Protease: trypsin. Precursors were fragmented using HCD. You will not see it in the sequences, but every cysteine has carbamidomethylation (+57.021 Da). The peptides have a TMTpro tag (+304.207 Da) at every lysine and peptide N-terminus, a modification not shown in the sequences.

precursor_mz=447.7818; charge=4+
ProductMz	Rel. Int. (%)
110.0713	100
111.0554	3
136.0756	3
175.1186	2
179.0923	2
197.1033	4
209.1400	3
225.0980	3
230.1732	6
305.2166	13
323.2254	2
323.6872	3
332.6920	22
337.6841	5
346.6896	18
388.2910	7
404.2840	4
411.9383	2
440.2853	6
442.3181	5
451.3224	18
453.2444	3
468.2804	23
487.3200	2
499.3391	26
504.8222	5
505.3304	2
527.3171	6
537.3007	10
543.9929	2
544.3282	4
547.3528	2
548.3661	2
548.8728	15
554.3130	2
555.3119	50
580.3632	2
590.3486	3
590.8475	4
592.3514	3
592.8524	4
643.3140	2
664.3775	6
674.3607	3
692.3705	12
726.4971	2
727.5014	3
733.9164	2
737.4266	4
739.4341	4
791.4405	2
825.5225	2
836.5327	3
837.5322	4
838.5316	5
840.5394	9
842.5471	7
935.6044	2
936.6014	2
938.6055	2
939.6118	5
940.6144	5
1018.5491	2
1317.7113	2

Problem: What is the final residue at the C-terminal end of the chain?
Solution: Lysine, K.

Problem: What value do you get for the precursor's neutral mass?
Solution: Computed: 1787.098 Da. Method: (m/z − 1.00728) × 4.

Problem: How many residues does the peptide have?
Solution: Its length is 7 residues.

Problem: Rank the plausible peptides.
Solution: YSHVNKK (0.99)

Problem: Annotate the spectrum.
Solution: 110.0713 -> immonium H, 136.0756 -> immonium Y, 197.1033 -> int. SH-CO, 225.0980 -> int. SH, 305.2166 -> intact tag, 337.6841 -> b3-H2O^2, 346.6896 -> b3^2, 411.9383 -> y5^3, 440.2853 -> a1, 442.3181 -> y2^2, 451.3224 -> y1, 453.2444 -> b5^2, 468.2804 -> b1, 499.3391 -> y3^2, 527.3171 -> a2, 537.3007 -> b2-H2O, 547.3528 -> int. NK, 548.8728 -> y4^2, 555.3119 -> b2, 664.3775 -> a3, 674.3607 -> b3-H2O, 692.3705 -> b3, 791.4405 -> b4

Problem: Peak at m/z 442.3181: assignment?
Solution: That peak, m/z 442.3181, is y2^2: the last 2 residues (KK), charge 2+.

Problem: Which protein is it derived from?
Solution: Structural maintenance of chromosomes protein 3 (SMC3, Q9UQE7), residues 979 to 985.